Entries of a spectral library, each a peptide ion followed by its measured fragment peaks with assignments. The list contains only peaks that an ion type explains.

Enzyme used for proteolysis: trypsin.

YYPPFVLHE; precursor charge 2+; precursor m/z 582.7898
110.0701[21] H immonium
120.0807[5] F immonium
136.0754[68] Y immonium
148.0608[3] y1
195.1130[2] internal PP
285.1218[17] y2
299.1390[38] a2
327.1344[5] b2
342.1825[3] internal PPF
344.1972[6] internal PFV
398.2044[8] y3
441.2489[12] internal PPFV
497.2729[6] y4
554.3376[21] internal PPFVL
594.3428[8] internal PFVLH
644.3396[8] y5
691.3926[9] internal PPFVLH
741.3932[58] y6
838.4463[100] y7
Assignment confidence: secure